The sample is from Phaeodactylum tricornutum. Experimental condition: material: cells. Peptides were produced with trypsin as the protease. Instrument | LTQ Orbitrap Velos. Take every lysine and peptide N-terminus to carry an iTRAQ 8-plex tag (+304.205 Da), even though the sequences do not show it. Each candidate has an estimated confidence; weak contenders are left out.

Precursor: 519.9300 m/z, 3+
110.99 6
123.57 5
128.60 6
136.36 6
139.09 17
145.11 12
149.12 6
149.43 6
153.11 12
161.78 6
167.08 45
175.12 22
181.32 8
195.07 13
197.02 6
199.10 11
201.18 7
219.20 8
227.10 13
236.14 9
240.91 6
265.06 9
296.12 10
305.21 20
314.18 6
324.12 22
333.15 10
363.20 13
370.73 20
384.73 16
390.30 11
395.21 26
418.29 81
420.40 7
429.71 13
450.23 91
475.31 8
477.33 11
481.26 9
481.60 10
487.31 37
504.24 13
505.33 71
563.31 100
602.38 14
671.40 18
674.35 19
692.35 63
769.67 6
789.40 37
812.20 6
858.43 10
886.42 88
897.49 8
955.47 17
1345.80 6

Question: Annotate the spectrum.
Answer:
175.12 → y1
199.10 → internal PE-CO
227.10 → internal PE
265.06 → internal PS(ph)
363.20 → y3
390.30 → a1
395.21 → y7(2+)
418.29 → b1
429.71 → y8-H3PO4(2+)
450.23 → y4
477.33 → a2
487.31 → b2-H2O
505.33 → b2
563.31 → y5
602.38 → b3
671.40 → b4-H3PO4
674.35 → y6-H2O
692.35 → y6
789.40 → y7
858.43 → y8-H3PO4
897.49 → b6-H3PO4
955.47 → y9-H3PO4

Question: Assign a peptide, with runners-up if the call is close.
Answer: ISPS(ph)PELSSTR - 99%

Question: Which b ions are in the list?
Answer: b1, b2 and b3.

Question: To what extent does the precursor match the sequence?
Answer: The computed m/z is 519.9324; the error is therefore -4.6 ppm.